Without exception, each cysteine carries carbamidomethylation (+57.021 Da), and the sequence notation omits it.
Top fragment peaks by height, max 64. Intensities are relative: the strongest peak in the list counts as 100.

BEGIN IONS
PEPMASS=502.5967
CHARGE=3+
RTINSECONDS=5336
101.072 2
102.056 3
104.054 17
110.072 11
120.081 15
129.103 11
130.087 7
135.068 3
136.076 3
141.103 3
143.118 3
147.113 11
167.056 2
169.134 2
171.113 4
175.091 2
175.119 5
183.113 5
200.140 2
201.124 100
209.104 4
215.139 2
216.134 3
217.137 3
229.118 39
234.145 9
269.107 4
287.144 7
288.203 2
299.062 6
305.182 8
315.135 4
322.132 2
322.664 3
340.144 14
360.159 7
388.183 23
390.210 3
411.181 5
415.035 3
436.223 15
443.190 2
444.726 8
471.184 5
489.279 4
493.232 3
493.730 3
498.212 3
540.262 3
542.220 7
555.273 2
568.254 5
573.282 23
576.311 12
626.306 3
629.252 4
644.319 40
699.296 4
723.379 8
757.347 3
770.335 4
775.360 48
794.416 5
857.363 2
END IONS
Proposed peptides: {"VAVGQEQAFSVNTR": 0.90}
Modified residues: none; Molecular formula: C64H104N20O22; Calculated mass: 1504.7634 Da; Precursor error: +3.2 ppm; Bonds covered: 7 of 13; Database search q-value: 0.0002; Measured neutral mass: 1504.768 Da; Order taken from the database: V1-A2, V3-Q7, N12-T13
Peak identities: {"101.072": "imm. Q", "102.056": "imm. E", "120.081": "imm. F", "143.118": "a2", "171.113": "b2", "175.119": "y1", "390.210": "y3", "489.279": "y4", "576.311": "y5", "723.379": "y6", "794.416": "y7"}

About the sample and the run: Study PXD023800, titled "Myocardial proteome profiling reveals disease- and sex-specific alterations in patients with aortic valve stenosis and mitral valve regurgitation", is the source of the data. In terms of species, the sample is from Homo sapiens. Sample details: run type: pooled QC; method: Q Exactive HF-X, label-free data-dependent acquisition, unfractionated. Cleaved with trypsin. The fragmentation method was HCD.